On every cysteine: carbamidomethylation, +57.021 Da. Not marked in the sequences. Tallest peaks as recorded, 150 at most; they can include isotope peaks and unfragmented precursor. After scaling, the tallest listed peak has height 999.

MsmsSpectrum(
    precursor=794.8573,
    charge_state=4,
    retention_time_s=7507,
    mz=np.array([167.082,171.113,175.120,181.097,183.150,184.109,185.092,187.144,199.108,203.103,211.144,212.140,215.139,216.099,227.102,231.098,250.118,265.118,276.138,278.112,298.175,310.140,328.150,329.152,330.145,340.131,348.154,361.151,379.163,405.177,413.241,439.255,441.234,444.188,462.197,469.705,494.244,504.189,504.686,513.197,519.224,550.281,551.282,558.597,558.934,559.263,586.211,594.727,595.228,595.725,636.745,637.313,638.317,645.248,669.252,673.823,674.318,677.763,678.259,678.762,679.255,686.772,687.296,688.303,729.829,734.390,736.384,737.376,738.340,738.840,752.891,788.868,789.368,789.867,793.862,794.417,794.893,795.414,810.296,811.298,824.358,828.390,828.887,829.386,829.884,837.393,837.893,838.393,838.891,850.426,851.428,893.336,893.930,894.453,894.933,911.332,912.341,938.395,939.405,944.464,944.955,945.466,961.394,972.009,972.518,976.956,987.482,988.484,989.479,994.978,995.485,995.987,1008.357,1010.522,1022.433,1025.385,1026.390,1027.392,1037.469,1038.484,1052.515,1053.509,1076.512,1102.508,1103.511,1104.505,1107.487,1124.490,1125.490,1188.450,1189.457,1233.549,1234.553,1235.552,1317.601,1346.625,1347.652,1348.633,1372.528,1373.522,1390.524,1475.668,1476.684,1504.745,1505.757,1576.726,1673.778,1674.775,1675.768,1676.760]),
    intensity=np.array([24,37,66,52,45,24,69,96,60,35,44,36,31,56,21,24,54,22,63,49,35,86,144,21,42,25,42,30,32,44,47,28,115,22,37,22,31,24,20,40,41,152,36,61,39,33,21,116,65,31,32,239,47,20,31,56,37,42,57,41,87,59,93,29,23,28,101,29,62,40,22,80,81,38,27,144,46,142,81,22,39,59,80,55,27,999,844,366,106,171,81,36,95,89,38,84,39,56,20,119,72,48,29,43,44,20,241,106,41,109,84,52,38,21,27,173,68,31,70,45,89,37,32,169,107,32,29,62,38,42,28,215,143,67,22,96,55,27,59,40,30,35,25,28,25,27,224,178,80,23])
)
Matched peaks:
mz,ion
167.082,int(SP-H2O)
171.113,int(PT-CO)
175.120,y1+
181.097,int(PT-H2O)
183.150,int(IP-CO)
185.092,int(SP)
187.144,int(TI-CO)
199.108,int(PT)
203.103,int(TT)
211.144,int(IP)
212.140,b2-CH4SO+
215.139,int(TI)
216.099,int(TN)
231.098,int(TE)
250.118,int(NY-CO)
265.118,int(YT)
276.138,b2+
278.112,int(NY)
310.140,int(PTE-H2O)
328.150,int(PTE)
329.152,int(PTE) 13C
340.131,b5++
361.151,int(TNY-H2O)
379.163,int(TNY)
405.177,b3+
413.241,int(TTIP)
441.234,int(IPTE)
494.244,y8++
504.189,b8-H2O++
504.686,b8-H2O++ 13C
513.197,b8++
519.224,b4+
550.281,y4+
551.282,y4+ 13C
558.597,y14+++
558.934,y14+++ 13C
559.263,y14+++ 13C2
586.211,b9-NH3++
594.727,b9++
595.228,b9++ 13C
595.725,b9++ 13C2
636.745,b10-NH3++
637.313,y5+
638.317,y5+ 13C
645.248,b10++
673.823,y11++
679.255,b5+
686.772,b11-H2O++
729.829,y12-NH3++
736.384,y6+
738.340,y12++
738.840,y12++ 13C
788.868,y13++
789.368,y13++ 13C
789.867,y13++ 13C2
810.296,b6+
811.298,b6+ 13C
828.390,y14-H2O++
828.887,y14-NH3++
829.386,y14-NH3++ 13C
829.884,y14-NH3++ 13C2
837.393,y14++
837.893,y14++ 13C
838.393,y14++ 13C2
838.891,y14++ 13C3
850.426,y7+
851.428,y7+ 13C
893.336,b7-H2O+
893.930,y15++
911.332,b7+
912.341,b7+ 13C
944.464,y16++
987.482,y8+
988.484,y8+ 13C
989.479,y8+ 13C2
994.978,y17++
995.485,y17++ 13C
995.987,y17++ 13C2
1008.357,b8-NH3+
1025.385,b8+
1026.390,b8+ 13C
1027.392,b8+ 13C2
1076.512,y18++
1102.508,y9+
1103.511,y9+ 13C
1104.505,y9+ 13C2
1188.450,b9+
1189.457,b9+ 13C
1233.549,y10+
1234.553,y10+ 13C
1235.552,y10+ 13C2
1346.625,y11+
1372.528,b11-H2O+
1373.522,b11-H2O+ 13C
1475.668,y12+
1476.684,y12+ 13C
1576.726,y13+
1673.778,y14+
1674.775,y14+ 13C
1675.768,y14+ 13C2
1676.760,y14+ 13C3
Candidate peptides:
1) M[+15.9949]KENCMTNYTTIPTEIMDHNVSPFMR, 0.99
Elemental formula: C133H210N36O44S5
Calculated mass: 3175.3905 Da
Mass error: +3.0 ppm
Intensity explained: 81%
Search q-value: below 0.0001
From protein: Sulfotransferase 1A1 (Sult1a1, P17988)

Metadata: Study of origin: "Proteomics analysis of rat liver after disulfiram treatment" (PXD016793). Organism of origin: Rattus norvegicus. Sample details: strain: Sprague-Dawley; material: liver; treatment: none (standard diet alone); dose: 0 mg/kg body weight; medium: standard diet; time: 12 weeks. Proteins were proteolysed with trypsin. Acquisition: HCD on Q Exactive.